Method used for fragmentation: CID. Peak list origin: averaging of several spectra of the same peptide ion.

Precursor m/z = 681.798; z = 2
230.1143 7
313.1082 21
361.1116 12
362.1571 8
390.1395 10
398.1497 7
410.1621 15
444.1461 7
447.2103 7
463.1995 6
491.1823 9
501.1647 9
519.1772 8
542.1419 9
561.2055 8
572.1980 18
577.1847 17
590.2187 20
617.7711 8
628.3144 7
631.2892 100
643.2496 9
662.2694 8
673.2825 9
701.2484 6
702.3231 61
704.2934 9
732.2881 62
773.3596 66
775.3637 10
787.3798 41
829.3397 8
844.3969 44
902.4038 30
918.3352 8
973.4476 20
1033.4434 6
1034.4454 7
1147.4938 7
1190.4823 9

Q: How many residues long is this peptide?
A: 13 residues in total.

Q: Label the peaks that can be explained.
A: y5+ = 631.2892; y7+ = 773.3596; b8+ = 732.2881; y6+ = 702.3231; y8+ = 844.3969; y9+ = 973.4476; b6+ = 590.2187; b6-H2O+ = 572.1980; internal C(cam)EA = 361.1116; b4+ = 390.1395; b5-H2O+ = 501.1647; b7-H2O+ = 643.2496; precursor-NH3++ = 673.2825; a8+ = 704.2934; a5+ = 491.1823; y11+ = 1190.4823; b9+ = 829.3397; b5+ = 519.1772; b3+ = 230.1143; y3+ = 463.1995

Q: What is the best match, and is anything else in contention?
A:
* TAGC(cam)EAAAPAQC(cam)R (high, 99%)